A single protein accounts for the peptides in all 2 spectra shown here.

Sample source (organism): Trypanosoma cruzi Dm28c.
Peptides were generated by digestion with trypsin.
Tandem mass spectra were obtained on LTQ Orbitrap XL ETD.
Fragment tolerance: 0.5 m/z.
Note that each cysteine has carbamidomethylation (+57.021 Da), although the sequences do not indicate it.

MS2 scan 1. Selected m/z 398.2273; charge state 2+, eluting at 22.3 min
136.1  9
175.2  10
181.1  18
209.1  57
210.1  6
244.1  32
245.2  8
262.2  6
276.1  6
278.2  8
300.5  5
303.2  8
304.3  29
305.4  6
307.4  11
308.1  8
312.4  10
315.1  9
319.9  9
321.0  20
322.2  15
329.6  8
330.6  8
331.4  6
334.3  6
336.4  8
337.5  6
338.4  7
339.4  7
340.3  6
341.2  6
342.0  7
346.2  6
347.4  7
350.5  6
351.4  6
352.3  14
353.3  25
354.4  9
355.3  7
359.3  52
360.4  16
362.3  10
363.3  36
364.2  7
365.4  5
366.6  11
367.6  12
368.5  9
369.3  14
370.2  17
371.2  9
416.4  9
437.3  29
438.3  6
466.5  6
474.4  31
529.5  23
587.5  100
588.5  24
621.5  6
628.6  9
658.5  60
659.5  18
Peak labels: [(175.2, "y1"), (359.3, "y3"), (474.4, "y4"), (587.5, "y5"), (658.5, "y6"), (209.1, "b2"), (437.3, "b4"), (621.5, "b6"), (341.2, "y3-H2O"), (304.3, "b3-H2O"), (181.1, "a2"), (360.4, "y3 isotope"), (438.3, "b4 isotope"), (588.5, "y5 isotope"), (659.5, "y6 isotope")]
Best hit: HALDLAR, secure

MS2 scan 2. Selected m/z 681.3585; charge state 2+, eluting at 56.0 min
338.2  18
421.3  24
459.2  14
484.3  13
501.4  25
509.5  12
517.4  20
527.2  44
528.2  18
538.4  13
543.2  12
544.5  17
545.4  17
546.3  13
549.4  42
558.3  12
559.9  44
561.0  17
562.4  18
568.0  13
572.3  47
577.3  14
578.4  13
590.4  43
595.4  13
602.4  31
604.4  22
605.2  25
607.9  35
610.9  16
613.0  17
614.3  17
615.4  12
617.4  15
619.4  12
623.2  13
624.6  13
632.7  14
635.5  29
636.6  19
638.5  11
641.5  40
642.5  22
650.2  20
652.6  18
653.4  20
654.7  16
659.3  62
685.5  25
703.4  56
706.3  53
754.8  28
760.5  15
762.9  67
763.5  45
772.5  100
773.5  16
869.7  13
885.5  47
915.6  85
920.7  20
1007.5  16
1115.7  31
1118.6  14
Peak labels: [(338.2, "y2"), (501.4, "y3"), (602.4, "y4"), (659.3, "y5"), (772.5, "y6"), (885.5, "y7"), (1115.7, "y9"), (558.3, "y9^2"), (590.4, "b5"), (703.4, "b6"), (760.5, "b7"), (484.3, "y3-NH3"), (572.3, "b5-H2O"), (685.5, "b6-H2O"), (562.4, "a5"), (773.5, "y6 isotope")]
Best hit: VFTELIGTYYR, secure

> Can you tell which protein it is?
dTDP-glucose 4,6-dehydratase (TCDM_01461, V5BU59).

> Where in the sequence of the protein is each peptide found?
HALDLAR (113-119), VFTELIGTYYR (160-170).

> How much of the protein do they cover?
18 of 332 residues; coverage 5%.